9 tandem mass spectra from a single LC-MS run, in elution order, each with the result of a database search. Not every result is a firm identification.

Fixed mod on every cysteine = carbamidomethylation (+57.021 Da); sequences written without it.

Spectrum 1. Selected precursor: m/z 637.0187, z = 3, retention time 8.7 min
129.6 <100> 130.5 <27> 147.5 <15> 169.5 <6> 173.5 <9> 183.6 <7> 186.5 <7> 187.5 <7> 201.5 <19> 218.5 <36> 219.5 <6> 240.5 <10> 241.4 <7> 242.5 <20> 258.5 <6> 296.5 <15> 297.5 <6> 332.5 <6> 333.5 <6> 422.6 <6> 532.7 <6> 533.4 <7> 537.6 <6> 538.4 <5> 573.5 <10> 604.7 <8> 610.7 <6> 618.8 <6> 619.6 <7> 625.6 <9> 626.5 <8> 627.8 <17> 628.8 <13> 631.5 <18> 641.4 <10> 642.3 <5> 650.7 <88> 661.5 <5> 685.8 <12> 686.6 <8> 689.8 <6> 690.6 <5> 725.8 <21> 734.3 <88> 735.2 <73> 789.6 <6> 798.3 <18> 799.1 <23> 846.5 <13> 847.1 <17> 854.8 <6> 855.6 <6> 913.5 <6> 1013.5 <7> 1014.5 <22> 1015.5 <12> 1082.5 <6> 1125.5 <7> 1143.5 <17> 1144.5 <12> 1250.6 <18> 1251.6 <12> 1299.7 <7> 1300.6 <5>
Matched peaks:
- y(1), 147.5
- y(2), 218.5
- y(7)++, 422.6
- y(9)++, 537.6
- y(11)++, 650.7
- y(13)++, 734.3
- b(2), 201.5
- b(6), 610.7
- y(1)-H2O, 129.6
- y(13)-H2O++, 725.8
- b(3)-H2O, 296.5
- b(7)-H2O, 689.8
- a(2), 173.5
- y(15)-H2O++ or b(15)++, 846.5
- p-H2O+++, 631.5
Sequence: VTIKPAPETEKRPQ[Deamidated]DAK
Estimated confidence: highly likely, 90%
Monoisotopic mass: 1908.0316 Da
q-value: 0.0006

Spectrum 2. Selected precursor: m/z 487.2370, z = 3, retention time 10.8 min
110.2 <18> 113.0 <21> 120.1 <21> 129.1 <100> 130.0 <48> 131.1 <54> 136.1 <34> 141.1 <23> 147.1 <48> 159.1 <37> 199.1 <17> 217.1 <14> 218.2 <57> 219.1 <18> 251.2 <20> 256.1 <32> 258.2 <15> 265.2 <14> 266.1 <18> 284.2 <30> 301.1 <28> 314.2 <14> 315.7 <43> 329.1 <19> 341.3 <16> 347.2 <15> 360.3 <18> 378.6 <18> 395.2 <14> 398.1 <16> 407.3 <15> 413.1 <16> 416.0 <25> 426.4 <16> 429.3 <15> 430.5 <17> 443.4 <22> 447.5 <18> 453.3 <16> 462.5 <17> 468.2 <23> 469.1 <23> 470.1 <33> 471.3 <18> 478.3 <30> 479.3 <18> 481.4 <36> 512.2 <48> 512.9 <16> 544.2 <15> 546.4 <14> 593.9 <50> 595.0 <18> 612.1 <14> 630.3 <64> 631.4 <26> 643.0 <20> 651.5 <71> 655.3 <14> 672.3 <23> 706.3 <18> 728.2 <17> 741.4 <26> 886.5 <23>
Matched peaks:
- y(1), 147.1
- y(2), 218.2
- y(3), 347.2
- y(5), 630.3
- y(5)++, 315.7
- y(7), 886.5
- y(8)++, 512.2
- y(9)++, 593.9
- y(10)++, 651.5
- b(7)++, 416.0
- y(1)-H2O, 129.1
- y(3)-H2O, 329.1
- y(6)-NH3, 741.4
- b(2)-H2O, 141.1
- b(3)-H2O, 256.1
- a(2), 131.1
- p-H2O+++, 481.4
- imm(Y), 136.1
- y(5) isotope, 631.4
Sequence: GTDYHKQPWQ[Deamidated]AK
Estimated confidence: almost certain, 98%
Monoisotopic mass: 1458.6892 Da
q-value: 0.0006

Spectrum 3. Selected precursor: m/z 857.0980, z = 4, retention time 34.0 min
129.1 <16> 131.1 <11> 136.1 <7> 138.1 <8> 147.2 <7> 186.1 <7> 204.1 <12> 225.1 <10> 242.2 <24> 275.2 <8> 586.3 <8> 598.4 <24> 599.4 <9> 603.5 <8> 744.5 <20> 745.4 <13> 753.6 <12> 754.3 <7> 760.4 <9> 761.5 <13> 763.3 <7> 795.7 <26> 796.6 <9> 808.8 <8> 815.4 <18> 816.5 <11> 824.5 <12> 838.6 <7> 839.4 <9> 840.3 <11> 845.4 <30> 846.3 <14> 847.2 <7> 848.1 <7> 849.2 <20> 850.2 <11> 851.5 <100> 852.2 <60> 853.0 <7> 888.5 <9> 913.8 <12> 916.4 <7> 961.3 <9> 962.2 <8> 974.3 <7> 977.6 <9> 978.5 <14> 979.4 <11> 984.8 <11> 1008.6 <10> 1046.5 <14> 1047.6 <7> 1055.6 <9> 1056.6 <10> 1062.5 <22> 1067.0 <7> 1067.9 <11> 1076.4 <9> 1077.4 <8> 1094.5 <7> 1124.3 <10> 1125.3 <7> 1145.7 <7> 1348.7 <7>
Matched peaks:
- y(4), 586.3
- y(6), 744.5
- y(7), 815.4
- y(8), 916.4
- y(9), 1076.4
- y(10)++, 603.5
- y(18)++, 1094.5
- y(24)+++, 961.3
- y(25)+++, 984.8
- y(26)+++, 1008.6
- b(2), 242.2
- b(2)-NH3 or y(3)++, 225.1
- p-H2O++++, 852.2
- imm(Y), 136.1
- y(7) isotope, 816.5
Sequence: IQCAAGYEQSEHN[Deamidated]VCQDIDECTAGTHNCR picked at isotope +1
Estimated confidence: highly likely, 90%
Monoisotopic mass: 3423.3609 Da

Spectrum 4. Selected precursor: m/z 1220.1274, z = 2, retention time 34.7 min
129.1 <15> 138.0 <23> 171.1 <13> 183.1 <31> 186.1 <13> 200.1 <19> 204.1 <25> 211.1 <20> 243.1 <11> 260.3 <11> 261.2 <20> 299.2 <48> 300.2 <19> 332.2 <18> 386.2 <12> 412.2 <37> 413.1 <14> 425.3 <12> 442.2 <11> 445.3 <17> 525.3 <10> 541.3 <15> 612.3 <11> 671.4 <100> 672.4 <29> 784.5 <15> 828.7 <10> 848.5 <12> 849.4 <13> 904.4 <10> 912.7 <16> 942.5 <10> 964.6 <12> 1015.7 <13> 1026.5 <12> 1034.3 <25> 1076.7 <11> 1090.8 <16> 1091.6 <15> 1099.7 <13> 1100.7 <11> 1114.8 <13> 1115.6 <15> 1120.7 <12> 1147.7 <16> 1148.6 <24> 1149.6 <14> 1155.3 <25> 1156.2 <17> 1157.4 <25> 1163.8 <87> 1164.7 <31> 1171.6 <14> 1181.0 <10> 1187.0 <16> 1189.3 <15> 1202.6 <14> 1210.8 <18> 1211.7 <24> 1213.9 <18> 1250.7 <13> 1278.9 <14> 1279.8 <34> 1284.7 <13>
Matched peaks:
- y(2), 260.3
- y(6), 671.4
- y(7), 784.5
- y(9), 1026.5
- y(20)++, 1163.8
- b(2), 211.1
- y(2)-NH3, 243.1
- a(2), 183.1
- y(6) isotope, 672.4
Sequence: LPPTTTCQ[Deamidated]QQKEELLPAQDIK
Estimated confidence: less likely, 20%
Could also be: LPPTTTCQQQ[Deamidated]KEELLPAQDIK (less likely, 20%); LPPTTTCQQ[Deamidated]QKEELLPAQDIK (less likely, 20%)
Localization is not certain.

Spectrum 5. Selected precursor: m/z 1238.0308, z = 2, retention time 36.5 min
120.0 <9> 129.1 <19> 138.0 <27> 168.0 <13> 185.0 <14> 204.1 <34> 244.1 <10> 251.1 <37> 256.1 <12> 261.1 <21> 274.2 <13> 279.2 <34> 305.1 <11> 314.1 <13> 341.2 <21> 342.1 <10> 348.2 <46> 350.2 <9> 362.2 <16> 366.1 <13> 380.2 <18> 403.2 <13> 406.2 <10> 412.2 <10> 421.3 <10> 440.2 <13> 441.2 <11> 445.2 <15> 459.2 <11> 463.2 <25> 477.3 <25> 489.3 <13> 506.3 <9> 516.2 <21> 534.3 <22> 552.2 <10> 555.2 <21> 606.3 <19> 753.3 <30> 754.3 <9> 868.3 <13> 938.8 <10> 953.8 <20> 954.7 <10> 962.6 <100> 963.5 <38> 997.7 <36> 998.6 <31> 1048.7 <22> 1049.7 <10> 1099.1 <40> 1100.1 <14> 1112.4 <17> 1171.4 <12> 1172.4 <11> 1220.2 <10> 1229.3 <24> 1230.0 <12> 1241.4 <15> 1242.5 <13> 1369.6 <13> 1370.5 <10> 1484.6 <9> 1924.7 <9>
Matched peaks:
- y(3), 348.2
- y(4), 477.3
- y(5), 606.3
- y(6), 753.3
- y(7), 868.3
- y(9), 1112.4
- y(10), 1241.4
- y(11), 1369.6
- y(12), 1484.6
- y(16)++, 962.6
- y(18)++, 1048.7
- y(19)++, 1099.1
- b(2), 279.2
- b(3), 380.2
- b(5), 552.2
- y(1)-H2O, 129.1
- y(2)-NH3, 244.1
- y(4)-H2O, 459.2
- b(3)-H2O, 362.2
- b(4)-H2O, 463.2
- b(5)-H2O, 534.3
- a(2), 251.1
- y(2) or b(2)-H2O, 261.1
- y(17)++ or y(8), 997.7
- p-H2O++, 1229.3
- p-NH3++, 1230.0
- imm(F), 120.0
- y(6) isotope, 754.3
- y(10) isotope, 1242.5
- y(11) isotope, 1370.5
Sequence: MFTTAPDQVDKEDEDFQ[Deamidated]ESNK
Estimated confidence: almost certain, 99%
Monoisotopic mass: 2474.0431 Da
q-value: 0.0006

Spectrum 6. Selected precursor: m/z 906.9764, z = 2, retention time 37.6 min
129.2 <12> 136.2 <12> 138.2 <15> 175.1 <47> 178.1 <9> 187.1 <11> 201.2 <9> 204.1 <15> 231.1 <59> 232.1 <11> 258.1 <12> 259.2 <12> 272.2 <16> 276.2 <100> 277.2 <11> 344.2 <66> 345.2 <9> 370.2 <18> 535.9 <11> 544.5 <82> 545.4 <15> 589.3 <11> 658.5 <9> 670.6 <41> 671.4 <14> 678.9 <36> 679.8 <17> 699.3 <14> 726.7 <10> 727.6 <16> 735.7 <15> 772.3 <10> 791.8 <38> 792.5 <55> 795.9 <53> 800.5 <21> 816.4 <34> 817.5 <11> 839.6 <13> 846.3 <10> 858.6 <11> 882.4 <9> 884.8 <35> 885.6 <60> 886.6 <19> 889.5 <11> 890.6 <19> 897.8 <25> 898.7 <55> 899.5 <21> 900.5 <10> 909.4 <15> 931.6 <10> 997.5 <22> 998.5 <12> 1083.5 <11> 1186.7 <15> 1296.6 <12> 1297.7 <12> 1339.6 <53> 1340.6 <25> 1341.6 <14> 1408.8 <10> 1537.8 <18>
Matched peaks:
- y(1), 175.1
- y(2), 276.2
- y(5), 589.3
- y(7), 816.4
- y(8), 931.6
- y(9)++, 544.5
- y(12)++, 678.9
- y(14)++, 791.8
- b(2), 231.1
- b(3), 344.2
- b(8), 882.4
- b(9), 997.5
- b(13), 1408.8
- b(14), 1537.8
- y(2)-H2O, 258.1
- y(12)-NH3, 1339.6
- a(10), 1083.5
- p-H2O++, 897.8
- y(7) isotope, 817.5
- b(9) isotope, 998.5
- y(12)-NH3 isotope, 1340.6
Sequence: TELLPGDRDNLAIQ[Deamidated]TR
Estimated confidence: highly likely, 95%
Monoisotopic mass: 1811.9377 Da
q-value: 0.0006

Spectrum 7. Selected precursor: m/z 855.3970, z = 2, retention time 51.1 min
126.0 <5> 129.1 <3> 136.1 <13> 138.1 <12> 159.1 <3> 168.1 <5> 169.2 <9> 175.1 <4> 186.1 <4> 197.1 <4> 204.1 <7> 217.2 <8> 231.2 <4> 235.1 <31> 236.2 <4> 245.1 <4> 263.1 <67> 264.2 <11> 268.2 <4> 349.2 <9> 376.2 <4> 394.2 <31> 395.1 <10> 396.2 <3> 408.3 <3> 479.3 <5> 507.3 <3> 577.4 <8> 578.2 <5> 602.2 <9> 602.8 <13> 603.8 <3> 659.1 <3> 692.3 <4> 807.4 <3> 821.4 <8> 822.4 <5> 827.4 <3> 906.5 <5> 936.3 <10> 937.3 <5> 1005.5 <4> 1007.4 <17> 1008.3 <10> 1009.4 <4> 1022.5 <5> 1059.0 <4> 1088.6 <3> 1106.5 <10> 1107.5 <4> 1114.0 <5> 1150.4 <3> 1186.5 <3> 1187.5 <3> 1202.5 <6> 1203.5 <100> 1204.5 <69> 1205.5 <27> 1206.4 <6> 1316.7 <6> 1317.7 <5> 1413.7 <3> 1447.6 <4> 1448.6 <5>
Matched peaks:
- y(1), 175.1
- y(4), 577.4
- y(5), 692.3
- y(6), 821.4
- y(7), 936.3
- y(8), 1007.4
- y(9), 1106.5
- y(10), 1203.5
- y(10)++, 602.2
- y(11), 1316.7
- y(12), 1447.6
- b(2), 263.1
- b(3), 394.2
- b(4), 507.3
- y(9)-H2O, 1088.6
- y(10)-NH3, 1186.5
- b(2)-H2O, 245.1
- b(3)-H2O, 376.2
- a(2), 235.1
- a(4), 479.3
- b(3) isotope, 395.1
- y(6) isotope, 822.4
- y(7) isotope, 937.3
- y(8) isotope, 1008.3
- y(9) isotope, 1107.5
- y(10)-NH3 isotope, 1187.5
- y(10) isotope, 1204.5
- y(11) isotope, 1317.7
Sequence: YVMLPVADQ[Deamidated]DQ[Deamidated]CIR
Estimated confidence: almost certain, 98%
Monoisotopic mass: 1708.7800 Da
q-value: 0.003

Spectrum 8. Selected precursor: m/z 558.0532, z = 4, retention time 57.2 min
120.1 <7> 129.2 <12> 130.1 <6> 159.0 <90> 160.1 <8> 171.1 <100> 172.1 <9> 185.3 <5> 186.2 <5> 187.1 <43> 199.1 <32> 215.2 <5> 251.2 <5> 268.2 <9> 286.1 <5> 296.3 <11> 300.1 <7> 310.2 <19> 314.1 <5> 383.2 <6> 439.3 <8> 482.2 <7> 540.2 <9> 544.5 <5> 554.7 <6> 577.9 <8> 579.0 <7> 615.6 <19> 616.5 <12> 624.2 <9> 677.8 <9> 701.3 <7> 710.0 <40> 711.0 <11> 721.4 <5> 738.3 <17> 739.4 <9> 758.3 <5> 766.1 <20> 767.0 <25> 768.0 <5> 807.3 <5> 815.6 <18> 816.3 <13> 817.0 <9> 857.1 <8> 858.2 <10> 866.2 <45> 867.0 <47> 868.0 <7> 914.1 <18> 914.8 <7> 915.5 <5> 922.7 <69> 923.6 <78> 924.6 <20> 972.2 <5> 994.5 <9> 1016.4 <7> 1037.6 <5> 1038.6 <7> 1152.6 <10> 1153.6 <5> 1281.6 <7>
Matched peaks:
- y(2), 310.2
- y(3), 439.3
- y(5), 624.2
- y(6), 738.3
- y(8), 1037.6
- y(9), 1152.6
- y(10), 1281.6
- y(11)++, 710.0
- y(12)++, 766.1
- y(13)++, 816.3
- y(13)+++, 544.5
- y(14)++, 866.2
- y(15)++, 922.7
- y(15)+++, 615.6
- y(17)+++, 677.8
- b(2), 199.1
- b(3), 286.1
- y(1)-H2O, 129.2
- y(6)-NH3, 721.4
- y(15)-H2O++, 914.1
- b(3)-H2O, 268.2
- a(2), 171.1
- imm(W), 159.0
- y(6) isotope, 739.4
- y(9) isotope, 1153.6
Sequence: VVSVLTVLHQ[Deamidated]DWLNGKEYK
Estimated confidence: about even, 55%
Could also be: VVSVLTVLHQDWLN[Deamidated]GKEYK (less likely, 35%)
Localization is not certain.

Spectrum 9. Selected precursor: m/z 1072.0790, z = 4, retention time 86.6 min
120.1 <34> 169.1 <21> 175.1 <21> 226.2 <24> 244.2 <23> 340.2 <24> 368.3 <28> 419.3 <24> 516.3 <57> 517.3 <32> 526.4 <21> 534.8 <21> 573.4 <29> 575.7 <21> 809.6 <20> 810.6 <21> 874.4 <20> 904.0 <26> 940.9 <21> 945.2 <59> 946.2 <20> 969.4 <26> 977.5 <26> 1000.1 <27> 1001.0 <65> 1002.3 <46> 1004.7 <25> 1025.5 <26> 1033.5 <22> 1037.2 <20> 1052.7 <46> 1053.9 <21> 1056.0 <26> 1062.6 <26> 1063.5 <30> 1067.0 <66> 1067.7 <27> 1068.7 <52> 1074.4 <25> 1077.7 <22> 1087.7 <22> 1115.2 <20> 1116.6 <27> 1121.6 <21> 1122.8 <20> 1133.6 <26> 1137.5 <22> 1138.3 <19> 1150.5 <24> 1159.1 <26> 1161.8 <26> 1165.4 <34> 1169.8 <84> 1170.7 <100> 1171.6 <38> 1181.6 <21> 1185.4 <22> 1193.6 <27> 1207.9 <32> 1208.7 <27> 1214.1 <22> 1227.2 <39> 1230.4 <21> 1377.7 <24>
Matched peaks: none
Sequence: no confident match

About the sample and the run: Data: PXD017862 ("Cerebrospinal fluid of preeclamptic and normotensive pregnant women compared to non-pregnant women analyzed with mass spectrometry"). Sample: Homo sapiens. The study asks whether pregnancy-related proteins in cerebrospinal fluid are associated with preeclampsia. CSF collected at spinal anesthesia from preeclamptic women, normotensive pregnant women and non-pregnant women was compared by label-free proteomics. The sample: material: cerebrospinal fluid; clinical group: non-pregnant. The proteins were cleaved with trypsin. Fragment spectra were generated by HCD and measured on Orbitrap Fusion Lumos. Fragment masses are of low resolution, good to about 0.5 m/z.